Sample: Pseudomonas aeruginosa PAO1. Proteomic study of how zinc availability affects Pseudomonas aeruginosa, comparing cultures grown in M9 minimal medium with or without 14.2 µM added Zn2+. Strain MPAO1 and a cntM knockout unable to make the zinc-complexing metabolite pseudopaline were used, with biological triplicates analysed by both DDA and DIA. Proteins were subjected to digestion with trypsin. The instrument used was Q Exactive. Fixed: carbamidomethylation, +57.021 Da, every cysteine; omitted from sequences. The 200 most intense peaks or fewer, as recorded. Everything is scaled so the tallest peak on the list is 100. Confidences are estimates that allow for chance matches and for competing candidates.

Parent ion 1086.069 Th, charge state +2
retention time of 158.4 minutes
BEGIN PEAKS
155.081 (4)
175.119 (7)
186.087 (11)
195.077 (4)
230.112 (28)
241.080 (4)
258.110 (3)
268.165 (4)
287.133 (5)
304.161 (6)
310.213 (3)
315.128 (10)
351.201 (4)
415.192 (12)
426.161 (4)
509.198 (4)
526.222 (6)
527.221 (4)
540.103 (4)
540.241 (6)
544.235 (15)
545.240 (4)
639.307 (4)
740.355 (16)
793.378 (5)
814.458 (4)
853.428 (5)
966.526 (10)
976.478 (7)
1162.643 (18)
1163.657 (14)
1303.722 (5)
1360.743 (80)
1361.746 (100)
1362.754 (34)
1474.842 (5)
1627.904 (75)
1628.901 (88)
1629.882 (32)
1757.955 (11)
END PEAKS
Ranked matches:
  TQGQEPGLPTPVIITVYSDR | 99%
PTMs: none; Intensity explained: 85%; Source protein: Large ribosomal subunit protein uL11 (rplK, Q9HWC5); Position in protein: 46-65; Observed mass: 2170.123 Da; Order not shown by the fragments: T1-Q2, P6-L8, P9-T10, P11-V12, Y17-D19
Fragment matches:
y12 isotope	1361.746
y15 isotope	1628.901
y12	1360.743
y15	1627.904
y12 2nd isotope	1362.754
b2	230.112
y10	1162.643
y6	740.355
b5	544.235
b4	415.192
internal QG	186.087
y8	966.526
internal GQE	315.128
y1	175.119
b5-H2O	526.222
y4	540.241
b8-H2O	793.378
b3	287.133
y7	853.428
y15++	814.458
internal PG	155.081
b5 isotope	545.240
b5-H2O isotope	527.221
y5	639.307
internal PGL	268.165
internal QE	258.110
internal PVI	310.213